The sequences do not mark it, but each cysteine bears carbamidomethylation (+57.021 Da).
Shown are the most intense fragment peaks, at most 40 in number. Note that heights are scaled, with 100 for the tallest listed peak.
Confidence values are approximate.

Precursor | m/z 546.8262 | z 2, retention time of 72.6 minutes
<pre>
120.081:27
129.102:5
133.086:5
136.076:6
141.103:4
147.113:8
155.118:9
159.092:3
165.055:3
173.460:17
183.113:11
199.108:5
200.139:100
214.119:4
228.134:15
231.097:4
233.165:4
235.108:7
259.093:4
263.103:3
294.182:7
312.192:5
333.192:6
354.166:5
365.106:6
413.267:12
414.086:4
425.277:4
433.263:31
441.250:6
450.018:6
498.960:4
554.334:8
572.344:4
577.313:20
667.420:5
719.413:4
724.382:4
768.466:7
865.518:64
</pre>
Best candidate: NIPTLLFFK
Match confidence: very low, 35%
Could also be: NIPTIIFFK [very low, 30%]; NIPTILFFK [very low, 30%]
Observed mass: 1091.638 Da
Explained peaks, assuming the first:
immonium F 120.08
y1-18 129.10
y1 147.11
internal PT 199.11
a2 200.14
b2 228.13
y2 294.18
internal IPT 312.19
internal IPTL 425.28
y7^2 433.26
y3 441.25
y4 554.33
internal PTLLF 572.34
y5 667.42
internal PTLLFF 719.41
y6 768.47
y7 865.52

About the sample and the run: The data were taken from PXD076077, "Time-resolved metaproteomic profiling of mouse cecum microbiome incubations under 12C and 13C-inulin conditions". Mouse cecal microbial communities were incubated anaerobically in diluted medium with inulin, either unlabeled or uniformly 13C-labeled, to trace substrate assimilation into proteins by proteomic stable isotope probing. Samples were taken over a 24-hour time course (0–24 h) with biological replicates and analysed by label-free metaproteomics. The protease used was trypsin. Acquisition: HCD on Orbitrap Fusion.